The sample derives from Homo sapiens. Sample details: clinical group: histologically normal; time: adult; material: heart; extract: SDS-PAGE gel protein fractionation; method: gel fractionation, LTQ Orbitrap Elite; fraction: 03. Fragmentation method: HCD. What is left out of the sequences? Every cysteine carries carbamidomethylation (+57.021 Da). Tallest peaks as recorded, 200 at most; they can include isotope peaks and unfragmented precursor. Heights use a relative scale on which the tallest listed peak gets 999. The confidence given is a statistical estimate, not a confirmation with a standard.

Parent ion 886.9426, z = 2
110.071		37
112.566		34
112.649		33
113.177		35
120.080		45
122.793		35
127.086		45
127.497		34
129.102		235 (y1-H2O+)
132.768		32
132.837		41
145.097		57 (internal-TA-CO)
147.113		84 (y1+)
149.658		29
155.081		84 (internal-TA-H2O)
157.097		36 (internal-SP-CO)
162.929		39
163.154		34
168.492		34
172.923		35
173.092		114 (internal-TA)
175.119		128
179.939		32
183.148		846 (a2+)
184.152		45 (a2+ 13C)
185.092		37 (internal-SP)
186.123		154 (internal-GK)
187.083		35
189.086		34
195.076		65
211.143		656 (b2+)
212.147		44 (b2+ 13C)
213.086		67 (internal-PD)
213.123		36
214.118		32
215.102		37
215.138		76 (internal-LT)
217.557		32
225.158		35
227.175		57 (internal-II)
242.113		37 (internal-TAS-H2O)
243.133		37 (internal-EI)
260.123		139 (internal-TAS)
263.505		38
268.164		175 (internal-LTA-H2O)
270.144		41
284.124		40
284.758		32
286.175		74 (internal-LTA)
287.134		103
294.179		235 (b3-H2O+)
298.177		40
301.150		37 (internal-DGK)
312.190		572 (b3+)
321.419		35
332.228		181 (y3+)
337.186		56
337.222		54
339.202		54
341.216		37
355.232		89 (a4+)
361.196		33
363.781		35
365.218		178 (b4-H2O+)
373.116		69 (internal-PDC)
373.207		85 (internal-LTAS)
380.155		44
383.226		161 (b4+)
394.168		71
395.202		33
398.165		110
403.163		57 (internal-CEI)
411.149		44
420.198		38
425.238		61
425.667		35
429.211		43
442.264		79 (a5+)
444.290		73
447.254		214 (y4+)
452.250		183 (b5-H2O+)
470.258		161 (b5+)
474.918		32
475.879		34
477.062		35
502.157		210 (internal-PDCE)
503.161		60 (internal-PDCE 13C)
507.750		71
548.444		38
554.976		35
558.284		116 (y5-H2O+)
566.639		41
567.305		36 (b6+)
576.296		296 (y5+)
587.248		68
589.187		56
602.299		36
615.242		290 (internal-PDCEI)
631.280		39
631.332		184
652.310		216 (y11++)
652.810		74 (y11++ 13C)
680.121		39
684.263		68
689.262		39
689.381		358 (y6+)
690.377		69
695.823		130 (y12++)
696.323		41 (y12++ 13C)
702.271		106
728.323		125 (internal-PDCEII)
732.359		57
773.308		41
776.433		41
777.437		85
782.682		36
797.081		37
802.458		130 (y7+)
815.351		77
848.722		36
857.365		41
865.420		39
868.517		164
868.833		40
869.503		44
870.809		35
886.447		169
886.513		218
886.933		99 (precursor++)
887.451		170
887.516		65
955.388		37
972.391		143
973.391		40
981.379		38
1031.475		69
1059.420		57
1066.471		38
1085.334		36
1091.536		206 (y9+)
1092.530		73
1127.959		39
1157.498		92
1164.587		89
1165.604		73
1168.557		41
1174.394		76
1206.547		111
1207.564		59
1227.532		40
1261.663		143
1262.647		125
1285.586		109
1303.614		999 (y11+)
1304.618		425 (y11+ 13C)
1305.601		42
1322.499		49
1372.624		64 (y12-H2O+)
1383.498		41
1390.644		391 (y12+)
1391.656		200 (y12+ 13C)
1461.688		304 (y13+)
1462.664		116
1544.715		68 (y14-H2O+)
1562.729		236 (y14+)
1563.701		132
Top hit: PLTASPDCEIIEDGKK 0.99
Calculated monoisotopic mass: 1771.8662 Da | Mass error: +2.5 ppm | Cleavages seen: 12 of 15 | Protein match: Titin (TTN, Q8WZ42) | Species: Homo sapiens